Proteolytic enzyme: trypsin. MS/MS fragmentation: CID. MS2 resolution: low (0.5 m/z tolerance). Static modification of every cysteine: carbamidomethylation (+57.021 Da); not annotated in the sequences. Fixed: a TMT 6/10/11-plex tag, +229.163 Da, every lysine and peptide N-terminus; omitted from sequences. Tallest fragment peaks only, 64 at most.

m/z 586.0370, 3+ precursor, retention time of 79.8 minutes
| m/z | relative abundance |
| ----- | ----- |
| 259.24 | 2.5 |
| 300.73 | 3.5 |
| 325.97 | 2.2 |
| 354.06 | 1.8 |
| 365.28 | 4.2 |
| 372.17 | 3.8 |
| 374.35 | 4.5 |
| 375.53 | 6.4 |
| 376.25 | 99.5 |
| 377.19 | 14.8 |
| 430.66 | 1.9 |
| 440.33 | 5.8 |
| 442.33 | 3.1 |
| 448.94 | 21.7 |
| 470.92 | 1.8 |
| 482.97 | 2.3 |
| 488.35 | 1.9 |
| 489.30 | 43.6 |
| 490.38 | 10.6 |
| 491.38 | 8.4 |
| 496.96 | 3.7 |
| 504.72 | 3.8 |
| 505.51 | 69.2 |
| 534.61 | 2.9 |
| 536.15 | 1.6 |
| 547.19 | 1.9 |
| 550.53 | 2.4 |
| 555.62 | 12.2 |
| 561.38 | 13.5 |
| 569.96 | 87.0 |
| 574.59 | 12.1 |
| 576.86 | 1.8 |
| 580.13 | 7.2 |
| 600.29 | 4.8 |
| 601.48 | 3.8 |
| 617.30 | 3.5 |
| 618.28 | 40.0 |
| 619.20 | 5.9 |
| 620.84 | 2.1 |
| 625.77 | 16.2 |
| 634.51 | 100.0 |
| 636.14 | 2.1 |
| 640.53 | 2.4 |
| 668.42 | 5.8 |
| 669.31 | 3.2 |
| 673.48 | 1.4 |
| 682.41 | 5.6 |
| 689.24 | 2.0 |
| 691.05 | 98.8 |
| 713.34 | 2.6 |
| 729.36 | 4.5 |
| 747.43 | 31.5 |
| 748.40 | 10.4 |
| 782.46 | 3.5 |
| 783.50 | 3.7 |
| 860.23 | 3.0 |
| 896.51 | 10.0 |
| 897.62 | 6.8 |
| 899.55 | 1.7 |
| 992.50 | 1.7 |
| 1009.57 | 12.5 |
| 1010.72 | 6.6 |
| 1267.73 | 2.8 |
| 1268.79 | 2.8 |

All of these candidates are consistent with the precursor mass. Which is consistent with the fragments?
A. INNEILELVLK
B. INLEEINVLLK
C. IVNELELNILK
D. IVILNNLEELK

Chosen: D (IVILNNLEELK). b and y ion matches: 3 for A, 4 for B, 5 for C and 15 for D.

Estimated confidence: almost certain
Matched peaks: 374.35 -> y4(2+), 376.25 -> y1, 377.19 -> y1 iso1, 442.33 -> b2, 448.94 -> b6(2+), 489.30 -> y2, 490.38 -> y2 iso1, 505.51 -> b7(2+), 569.96 -> b8(2+), 600.29 -> y3-H2O, 618.28 -> y3, 619.20 -> y3 iso1, 625.77 -> b9-H2O(2+) or b9-NH3(2+), 634.51 -> b9(2+), 668.42 -> b4, 669.31 -> b4 iso1, 691.05 -> b10(2+), 729.36 -> y4-H2O, 747.43 -> y4, 748.40 -> y4 iso1, 782.46 -> b5, 896.51 -> b6, 897.62 -> b6 iso1, 1009.57 -> b7, 1010.72 -> b7 iso1, 1267.73 -> b9, 1268.79 -> b9 iso1